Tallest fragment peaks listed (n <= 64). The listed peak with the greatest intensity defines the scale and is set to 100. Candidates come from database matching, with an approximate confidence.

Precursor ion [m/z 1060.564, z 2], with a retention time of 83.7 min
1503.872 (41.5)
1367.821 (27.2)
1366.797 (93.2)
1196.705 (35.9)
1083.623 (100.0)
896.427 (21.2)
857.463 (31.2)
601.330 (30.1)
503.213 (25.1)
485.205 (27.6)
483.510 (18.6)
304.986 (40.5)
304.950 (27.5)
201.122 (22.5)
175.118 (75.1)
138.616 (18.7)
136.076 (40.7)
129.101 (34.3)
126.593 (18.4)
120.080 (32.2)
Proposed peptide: [+42.0106]-MDLTNHGLILLQQLNAQR (highly likely)
Calculated monoisotopic mass: 2119.1208 Da
Cleavages seen: 8 of 17
Source protein: Zinc finger and BTB domain containing 2 (Zbtb2, Q3V3W4)
Position in protein: 1-18
Order taken from the database: M1-T4, G7-L8, L14-Q17
Assigned peaks:
mz,ion
175.118,y1
485.205,b4-H2O
503.213,b4
601.330,y5
857.463,y7
1083.623,y9
1196.705,y10
1366.797,y12
1503.872,y13

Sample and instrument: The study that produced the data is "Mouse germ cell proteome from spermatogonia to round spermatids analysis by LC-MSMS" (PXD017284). Material from Mus musculus was analysed. Sample conditions: material: male germ cells; fraction: fraction 5. The protein sample was treated with trypsin for digestion. Spectra were acquired by HCD fragmentation; the instrument was Q Exactive HF.